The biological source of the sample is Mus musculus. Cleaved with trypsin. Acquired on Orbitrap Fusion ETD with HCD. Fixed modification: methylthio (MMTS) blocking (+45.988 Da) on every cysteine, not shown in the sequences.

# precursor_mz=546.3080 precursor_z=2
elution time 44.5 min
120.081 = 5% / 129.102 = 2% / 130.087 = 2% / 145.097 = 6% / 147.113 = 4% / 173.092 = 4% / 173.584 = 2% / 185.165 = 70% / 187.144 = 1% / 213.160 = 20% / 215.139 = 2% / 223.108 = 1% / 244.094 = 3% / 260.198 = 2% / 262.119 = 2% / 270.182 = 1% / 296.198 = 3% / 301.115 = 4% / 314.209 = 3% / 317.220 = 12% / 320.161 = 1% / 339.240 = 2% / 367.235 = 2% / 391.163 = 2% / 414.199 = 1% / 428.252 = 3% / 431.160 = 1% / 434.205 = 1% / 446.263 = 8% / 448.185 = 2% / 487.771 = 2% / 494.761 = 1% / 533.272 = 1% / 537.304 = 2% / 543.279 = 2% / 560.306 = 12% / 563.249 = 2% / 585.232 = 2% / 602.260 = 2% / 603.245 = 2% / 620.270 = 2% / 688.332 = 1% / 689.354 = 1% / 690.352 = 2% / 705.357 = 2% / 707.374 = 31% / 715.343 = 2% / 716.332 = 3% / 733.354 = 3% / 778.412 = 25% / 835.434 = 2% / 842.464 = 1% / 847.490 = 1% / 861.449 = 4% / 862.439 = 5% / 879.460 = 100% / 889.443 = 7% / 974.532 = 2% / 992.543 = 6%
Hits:
1) VITAFNEGLK | 99%
Mods: none
Elemental formula: C50H82N12O15
Precursor mass error: -0.7 ppm
Explained intensity: 89%
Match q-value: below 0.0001
Neutral mass: 1090.601 Da
Stretches of unproven order: none
What each peak is:
120.081: immonium F
129.102: y1-H2O
130.087: y1-NH3
145.097: int(TA-CO)
147.113: y1
173.092: int(TA)
185.165: a2
187.144: int(IT-CO)
213.160: b2
215.139: int(IT)
244.094: int(NE)
260.198: y2
262.119: int(FN)
296.198: b3-H2O
301.115: int(NEG)
314.209: b3
317.220: y3
320.161: int(TAF)
367.235: b4-H2O
391.163: int(FNE)
414.199: int(NEGL)
428.252: y4-H2O
434.205: int(TAFN)
446.263: y4
448.185: int(FNEG)
487.771: y9-H2O++
537.304: precursor-H2O++
543.279: y5-NH3
560.306: y5
690.352: y6-NH3
707.374: y6
778.412: y7
861.449: y8-H2O
862.439: y8-NH3
879.460: y8
974.532: y9-H2O
992.543: y9